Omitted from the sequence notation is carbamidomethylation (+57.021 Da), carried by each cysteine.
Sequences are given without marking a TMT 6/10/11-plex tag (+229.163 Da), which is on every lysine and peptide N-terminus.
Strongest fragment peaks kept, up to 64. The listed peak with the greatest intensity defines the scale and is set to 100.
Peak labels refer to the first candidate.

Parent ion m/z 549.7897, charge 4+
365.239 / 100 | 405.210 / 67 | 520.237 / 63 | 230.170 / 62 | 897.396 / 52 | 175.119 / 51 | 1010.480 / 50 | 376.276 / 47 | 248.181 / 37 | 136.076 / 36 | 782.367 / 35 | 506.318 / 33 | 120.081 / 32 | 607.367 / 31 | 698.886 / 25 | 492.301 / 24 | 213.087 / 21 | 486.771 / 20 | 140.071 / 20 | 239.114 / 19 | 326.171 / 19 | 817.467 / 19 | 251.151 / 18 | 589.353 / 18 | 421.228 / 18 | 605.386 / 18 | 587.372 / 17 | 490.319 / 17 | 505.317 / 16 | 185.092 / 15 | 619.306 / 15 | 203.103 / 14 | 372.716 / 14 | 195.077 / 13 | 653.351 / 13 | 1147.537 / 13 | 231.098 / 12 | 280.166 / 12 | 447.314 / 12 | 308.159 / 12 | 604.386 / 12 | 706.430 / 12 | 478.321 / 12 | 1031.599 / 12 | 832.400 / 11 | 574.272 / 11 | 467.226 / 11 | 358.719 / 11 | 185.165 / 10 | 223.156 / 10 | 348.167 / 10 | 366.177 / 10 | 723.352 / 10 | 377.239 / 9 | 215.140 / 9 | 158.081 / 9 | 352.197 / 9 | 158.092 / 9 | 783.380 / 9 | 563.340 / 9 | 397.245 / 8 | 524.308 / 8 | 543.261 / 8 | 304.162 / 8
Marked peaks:
175.119	y1
304.162	y2
405.210	y3
520.237	y4
619.306	y5
782.367	y6
897.396	y7
1010.480	y8
1147.537	y9
574.272	y9^2
158.092	y1-17
817.467	b5-18
1031.599	b7-18
698.886	b10-18^2
352.197	internal-LTH
366.177	internal-HLD
467.226	internal-THLD
136.076	Y immonium
230.170	cleaved tag
Proposed peptide: ETLVYLTHLDYVDTER (very high, 99%)
Modified residues: only the fixed ones | Elemental formula: C96[13C]4H155N22[15N]O32 | Theoretical neutral mass: 2195.1313 Da | From protein: Exportin-1 (XPO1, O14980) | Order not shown by the fragments: E1-T7

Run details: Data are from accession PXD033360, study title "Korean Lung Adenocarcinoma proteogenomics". Source species: Homo sapiens. Conditions of this sample: material: lung tissue; clinical group: never-smoker lung adenocarcinoma without EGFR or ALK alteration; extract: tryptic peptides, high-pH reversed-phase fraction, global proteome; fraction: 12. Proteolysis was carried out with trypsin. Mass spectrometer Q Exactive, fragmentation HCD.